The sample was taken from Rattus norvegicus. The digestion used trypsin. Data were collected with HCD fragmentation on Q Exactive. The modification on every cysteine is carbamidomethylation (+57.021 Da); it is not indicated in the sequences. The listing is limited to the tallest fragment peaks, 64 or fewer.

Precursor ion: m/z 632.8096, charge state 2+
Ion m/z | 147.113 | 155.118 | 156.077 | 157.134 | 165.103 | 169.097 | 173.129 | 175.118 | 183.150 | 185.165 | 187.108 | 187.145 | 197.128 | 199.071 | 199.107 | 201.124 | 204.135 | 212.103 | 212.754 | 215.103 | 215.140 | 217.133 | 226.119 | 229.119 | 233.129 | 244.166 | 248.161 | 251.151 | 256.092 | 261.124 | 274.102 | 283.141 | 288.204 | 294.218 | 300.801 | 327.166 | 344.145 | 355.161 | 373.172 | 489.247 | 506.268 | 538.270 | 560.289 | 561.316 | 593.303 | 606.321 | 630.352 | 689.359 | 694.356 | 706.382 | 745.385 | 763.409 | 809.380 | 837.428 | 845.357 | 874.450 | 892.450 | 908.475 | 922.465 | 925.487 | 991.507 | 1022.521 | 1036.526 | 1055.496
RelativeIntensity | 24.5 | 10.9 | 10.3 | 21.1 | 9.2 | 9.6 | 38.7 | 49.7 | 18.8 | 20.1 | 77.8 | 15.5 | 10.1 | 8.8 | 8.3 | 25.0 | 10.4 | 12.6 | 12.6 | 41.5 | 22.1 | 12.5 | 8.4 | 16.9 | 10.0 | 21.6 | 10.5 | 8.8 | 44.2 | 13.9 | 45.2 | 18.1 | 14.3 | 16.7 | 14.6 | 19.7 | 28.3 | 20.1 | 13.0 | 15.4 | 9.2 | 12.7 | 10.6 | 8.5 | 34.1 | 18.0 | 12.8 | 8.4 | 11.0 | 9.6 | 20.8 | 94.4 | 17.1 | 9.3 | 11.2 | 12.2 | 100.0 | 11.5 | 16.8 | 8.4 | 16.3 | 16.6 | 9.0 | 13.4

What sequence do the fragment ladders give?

Precursor at m/z 632.8096 and 2+, hence neutral mass 1263.605 Da.

From a start of water plus a proton (19.018), the y ions read from the C-terminal end:
y1 175.118: +156.100 = R
y2 288.204: +113.086 = L/I
y ion 506.268: +218.064 = possibly A + M(+15.99), or M + S (order not shown)
y ion 593.303: +87.035 = S
y ion 706.382: +113.079 = L/I
y ion 763.409: +57.027 = G
y ion 892.450: +129.041 = E
y ion 991.507: +99.057 = V
Last y ion to whole peptide (MH+): 273.10 = possibly C(+57.02) + L/I, or S + W (order not shown)

Beginning at a proton (1.007), read the b ions from the N-terminus:
b ion 274.102: +273.095 = possibly C(+57.02) + L/I, or S + W (order not shown)
b ion 373.172: +99.070 = V

These singly charged ions give only part of the sequence: [273.095 Da]VEGLS[218.064 Da]LR. L stands for leucine or isoleucine, which have the same mass.

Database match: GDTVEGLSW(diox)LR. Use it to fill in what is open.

- GDT: calculated 273.096, observed 273.095
- W(diox): calculated 218.069, observed 218.064
The peptide's calculated mass is 1263.610 Da.

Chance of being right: 0.90
Peaks accounted for: [(175.118, "y1"), (256.092, "b3-H2O"), (274.102, "b3"), (288.204, "y2"), (355.161, "b4-H2O"), (373.172, "b4"), (489.247, "y3-NH3"), (506.268, "y3"), (538.270, "y9-NH3^2"), (593.303, "y4"), (689.359, "y5-NH3"), (706.382, "y5"), (763.409, "y6"), (874.450, "y7-H2O"), (892.450, "y7"), (991.507, "y8")]